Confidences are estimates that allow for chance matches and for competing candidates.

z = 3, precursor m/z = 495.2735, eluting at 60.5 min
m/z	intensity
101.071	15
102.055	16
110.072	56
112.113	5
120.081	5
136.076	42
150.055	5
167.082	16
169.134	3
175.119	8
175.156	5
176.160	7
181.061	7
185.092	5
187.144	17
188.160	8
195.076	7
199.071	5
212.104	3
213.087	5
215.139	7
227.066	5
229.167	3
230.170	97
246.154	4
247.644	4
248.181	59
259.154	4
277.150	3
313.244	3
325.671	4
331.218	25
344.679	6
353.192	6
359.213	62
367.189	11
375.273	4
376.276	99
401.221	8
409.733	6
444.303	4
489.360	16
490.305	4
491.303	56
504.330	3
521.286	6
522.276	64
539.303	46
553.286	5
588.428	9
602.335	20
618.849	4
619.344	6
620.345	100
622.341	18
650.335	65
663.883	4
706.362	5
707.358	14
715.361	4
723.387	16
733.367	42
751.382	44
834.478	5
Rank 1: (tmt)-EYQTIEDK(tmt)
Match confidence: firm, 99%
Could also be: none in contention
Modifications: a TMT 6/10/11-plex tag on the N-terminus and a TMT 6/10/11-plex tag on K8; Formula: C60[13C]8H108N12[15N]2O22; Theoretical neutral mass: 1482.7972 Da; Precursor mass error: +1.0 ppm; Share of listed intensity explained: 67%; Neutral mass: 1482.799 Da
Peaks accounted for:
mz,ion
101.071,imm Q
102.055,imm E
136.076,imm Y
187.144,internal TI-CO
215.139,internal TI
230.170,tag ion
246.154,y_2^2
331.218,a_1
359.213,b_1
376.276,y_1
491.303,y_2
522.276,b_2
602.335,y_3-H2O
620.345,y_3
622.341,a_3
650.335,b_3
723.387,a_4
733.367,b_4-H2O
751.382,b_4
834.478,y_5

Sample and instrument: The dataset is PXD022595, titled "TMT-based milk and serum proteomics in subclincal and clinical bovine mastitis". Species of origin: Bos taurus. Enzymatic digestion was performed using trypsin. Instrument used: Q Exactive.